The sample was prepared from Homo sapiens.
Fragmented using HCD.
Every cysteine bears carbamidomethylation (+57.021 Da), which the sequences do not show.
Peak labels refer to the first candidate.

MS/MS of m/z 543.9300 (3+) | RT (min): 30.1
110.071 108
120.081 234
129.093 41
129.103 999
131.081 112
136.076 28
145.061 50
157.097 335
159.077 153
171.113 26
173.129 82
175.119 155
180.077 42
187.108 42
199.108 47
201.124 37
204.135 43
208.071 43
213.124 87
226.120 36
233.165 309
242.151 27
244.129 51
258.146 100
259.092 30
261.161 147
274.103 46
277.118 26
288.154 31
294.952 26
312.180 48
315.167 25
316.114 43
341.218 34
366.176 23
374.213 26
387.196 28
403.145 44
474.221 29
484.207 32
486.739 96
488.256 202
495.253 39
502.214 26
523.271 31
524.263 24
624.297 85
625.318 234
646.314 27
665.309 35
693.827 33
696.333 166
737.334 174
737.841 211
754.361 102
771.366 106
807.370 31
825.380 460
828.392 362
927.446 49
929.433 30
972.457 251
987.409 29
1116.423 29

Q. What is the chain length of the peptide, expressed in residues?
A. It contains 16 residues.

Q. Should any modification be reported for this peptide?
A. The answer is no.

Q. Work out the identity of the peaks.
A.
| m/z | ion |
|---|---|
| 175.119 | y1 +R |
| 374.213 | y3 +QA |
| 488.256 | y5 +GG |
| 625.318 | y6 +H |
| 754.361 | y7 +E |
| 825.380 | y8 +A |
| 972.457 | y9 +F |
| 486.739 | y9++ |
| 665.309 | y12++ +EEV |
| 693.827 | y13++ +G |
| 737.334 | y14++ +S |
| 157.097 | b2 +GV |
| 244.129 | b3 +S |
| 807.370 | y8-H2O |
| 226.120 | b3-H2O |
| 129.103 | a2 |
| 145.061 | SG internal |
| 187.108 | VS internal |
| 259.092 | EE internal |
| 274.103 | SGE internal |
| 316.114 | GEE internal |
| 403.145 | SGEE internal |
| 110.071 | imm(H) |
| 120.081 | imm(F) |
| 737.841 | y14++ 13C |

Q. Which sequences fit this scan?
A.
#1 GVSGEEVFAEHGGQAR (90%)